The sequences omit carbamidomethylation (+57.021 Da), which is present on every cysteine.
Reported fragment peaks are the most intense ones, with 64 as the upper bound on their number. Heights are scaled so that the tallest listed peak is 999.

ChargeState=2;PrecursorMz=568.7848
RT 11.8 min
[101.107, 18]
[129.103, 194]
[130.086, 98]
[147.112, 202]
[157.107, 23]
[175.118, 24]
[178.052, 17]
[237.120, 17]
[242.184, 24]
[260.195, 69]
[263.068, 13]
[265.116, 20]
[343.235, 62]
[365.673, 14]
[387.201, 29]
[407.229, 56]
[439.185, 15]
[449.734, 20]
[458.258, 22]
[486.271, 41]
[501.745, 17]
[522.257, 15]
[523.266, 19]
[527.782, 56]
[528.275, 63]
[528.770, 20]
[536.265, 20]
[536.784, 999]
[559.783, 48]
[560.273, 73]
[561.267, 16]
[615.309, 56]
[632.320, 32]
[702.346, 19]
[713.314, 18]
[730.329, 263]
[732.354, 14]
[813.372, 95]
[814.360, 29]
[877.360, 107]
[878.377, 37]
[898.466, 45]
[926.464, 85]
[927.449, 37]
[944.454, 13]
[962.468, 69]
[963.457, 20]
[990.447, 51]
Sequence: RTEVEDM[Oxidation]LK (99%)
Elemental formula: C46H81N13O18S; Calculated mass: 1135.5543 Da; Mass error: +0.6 ppm; Explained intensity: 76%; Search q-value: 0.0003; From protein: Cell wall-associated protease (wprA, P54423)
Peak labels: 101.107 = imm(K), 129.103 = y_1-H2O, 130.086 = y_1-NH3, 147.112 = y_1, 242.184 = y_2-H2O, 260.195 = y_2, 365.673 = b_6 2+, 387.201 = b_3, 407.229 = y_3, 439.185 = b_7 2+, 458.258 = y_4-CH4SO, 486.271 = b_4, 522.257 = y_4, 536.784 = p-CH4SO 2+, 559.783 = p-H2O 2+, 560.273 = p-NH3 2+, 615.309 = b_5, 713.314 = b_6-NH3, 730.329 = b_6, 732.354 = y_6-H2O, 813.372 = b_7-CH4SO, 877.360 = b_7, 990.447 = b_8

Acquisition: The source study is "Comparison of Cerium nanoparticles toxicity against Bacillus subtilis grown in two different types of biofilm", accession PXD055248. Taxon: Bacillus subtilis. Experimental condition: strain: NCIB3610. Proteolysis: trypsin. The experiment used Q Exactive as its mass spectrometer.